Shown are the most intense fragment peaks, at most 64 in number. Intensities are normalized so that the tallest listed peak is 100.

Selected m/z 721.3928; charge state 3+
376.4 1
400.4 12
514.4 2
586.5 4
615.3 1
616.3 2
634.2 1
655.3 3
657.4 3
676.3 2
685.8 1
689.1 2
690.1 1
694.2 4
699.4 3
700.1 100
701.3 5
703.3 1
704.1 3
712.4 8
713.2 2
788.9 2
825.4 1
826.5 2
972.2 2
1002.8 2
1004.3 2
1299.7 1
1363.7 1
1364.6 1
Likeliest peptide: [TMT6plex]-AAM[Oxidation]NAASGSEIDGRPIK[TMT6plex] (0.85) / none of these (0.15)
Modifications: a TMT 6/10/11-plex tag on the N-terminus, oxidation on M3 and a TMT 6/10/11-plex tag on K17 | Molecular formula: C85[13C]8H158N24[15N]2O30S | Error: -0.1 ppm | Share of listed intensity explained: 13% | Protein match: Nucleolin S homeolog (PAPYR_8034, A0ABQ8UBH7) | Position in protein: 223-239
Marked peaks: 400.4 y_5++; 586.5 y_3+; 694.2 y_11++; 1363.7 b_12+; 1364.6 b_12+ 13C

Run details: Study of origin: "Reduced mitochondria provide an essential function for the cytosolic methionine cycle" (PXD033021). The sample was taken from Paratrimastix pyriformis. The protein sample was treated with trypsin for digestion. Run on Orbitrap Fusion, fragmented with CID. MS2 resolution: low (0.5 m/z tolerance).